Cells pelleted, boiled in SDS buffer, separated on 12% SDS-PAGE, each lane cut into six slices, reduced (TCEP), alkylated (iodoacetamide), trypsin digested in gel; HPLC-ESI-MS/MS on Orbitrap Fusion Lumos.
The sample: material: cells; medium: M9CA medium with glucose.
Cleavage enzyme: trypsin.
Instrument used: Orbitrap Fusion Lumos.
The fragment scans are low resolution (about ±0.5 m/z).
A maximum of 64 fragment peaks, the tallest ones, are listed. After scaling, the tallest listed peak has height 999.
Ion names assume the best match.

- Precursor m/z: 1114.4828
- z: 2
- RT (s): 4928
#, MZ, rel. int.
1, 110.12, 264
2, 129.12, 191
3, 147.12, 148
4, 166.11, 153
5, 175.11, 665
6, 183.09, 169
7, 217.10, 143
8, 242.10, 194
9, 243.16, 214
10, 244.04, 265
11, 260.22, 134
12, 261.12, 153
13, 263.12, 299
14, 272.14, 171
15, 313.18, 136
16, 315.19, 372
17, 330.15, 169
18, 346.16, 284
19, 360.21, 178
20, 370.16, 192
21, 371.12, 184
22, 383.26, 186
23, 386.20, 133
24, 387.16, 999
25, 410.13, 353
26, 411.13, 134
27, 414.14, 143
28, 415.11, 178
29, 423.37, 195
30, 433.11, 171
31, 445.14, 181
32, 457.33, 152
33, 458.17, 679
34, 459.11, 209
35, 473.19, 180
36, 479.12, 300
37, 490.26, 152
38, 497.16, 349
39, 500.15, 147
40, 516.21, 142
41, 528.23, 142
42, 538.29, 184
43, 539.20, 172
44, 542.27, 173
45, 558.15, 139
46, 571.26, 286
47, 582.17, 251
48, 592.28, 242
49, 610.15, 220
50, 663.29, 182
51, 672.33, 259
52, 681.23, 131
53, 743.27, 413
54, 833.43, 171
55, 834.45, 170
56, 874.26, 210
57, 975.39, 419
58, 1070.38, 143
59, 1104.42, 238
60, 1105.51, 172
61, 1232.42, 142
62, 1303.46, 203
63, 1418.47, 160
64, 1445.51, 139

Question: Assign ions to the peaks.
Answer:
mz,ion
175.11,y1+ +R
387.16,y3+ +PD
458.17,y4+ +A
571.26,y5+ +L
672.33,y6+ +T
743.27,y7+ +A
874.26,y8+ +M
975.39,y9+ +T
1104.42,y10+ +E
1232.42,y11+ +Q
1303.46,y12+ +A
1418.47,y13+ +D
263.12,b2+ +M(ox)D
410.13,b3+ +M(ox)
497.16,b4+ +S
610.15,b5+ +L
681.23,b6+ +A
272.14,y2-H2O+
370.16,y3-NH3+
479.12,b4-H2O+
592.28,b5-H2O+
663.29,b6-H2O+
582.17,a5+
411.13,b3+ M+1
459.11,y4+ M+1

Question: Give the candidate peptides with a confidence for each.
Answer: {"M(ox)DM(ox)SLAEDAQETMATLAPDR": "99%"}